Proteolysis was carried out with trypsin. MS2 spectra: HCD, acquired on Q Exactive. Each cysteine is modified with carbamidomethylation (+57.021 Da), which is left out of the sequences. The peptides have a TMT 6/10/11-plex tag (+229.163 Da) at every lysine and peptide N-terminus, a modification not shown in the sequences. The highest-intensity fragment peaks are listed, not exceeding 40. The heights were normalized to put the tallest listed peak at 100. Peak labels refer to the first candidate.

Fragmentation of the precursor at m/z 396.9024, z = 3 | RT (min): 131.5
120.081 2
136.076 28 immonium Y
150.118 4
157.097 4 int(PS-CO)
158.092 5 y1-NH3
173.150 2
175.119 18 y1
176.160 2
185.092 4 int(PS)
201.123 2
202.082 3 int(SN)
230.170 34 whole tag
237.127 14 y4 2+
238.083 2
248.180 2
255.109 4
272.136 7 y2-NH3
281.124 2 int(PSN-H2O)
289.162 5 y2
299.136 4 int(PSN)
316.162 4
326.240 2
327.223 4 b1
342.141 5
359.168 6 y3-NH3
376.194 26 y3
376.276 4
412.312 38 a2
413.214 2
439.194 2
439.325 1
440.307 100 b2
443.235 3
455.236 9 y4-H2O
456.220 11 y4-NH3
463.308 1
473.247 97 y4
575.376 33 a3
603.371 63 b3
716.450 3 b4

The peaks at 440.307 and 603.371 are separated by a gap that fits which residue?
The residue mass of tyrosine (Y) is 163.063, which matches the gap of 163.064.

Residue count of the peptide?
8 residues.

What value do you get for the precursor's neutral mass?
1187.685 Da, found by subtracting 1.00728 from the m/z and multiplying the difference by 3.

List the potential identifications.
PLYIPSNR (99%)

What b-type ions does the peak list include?
b1, b2, b3 and b4.

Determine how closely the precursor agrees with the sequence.
The error is -1.0 ppm, given a calculated m/z of 396.9028.

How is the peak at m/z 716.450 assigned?
The peak at m/z 716.450 is b4: the first 4 residues (PLYI), charge 1+.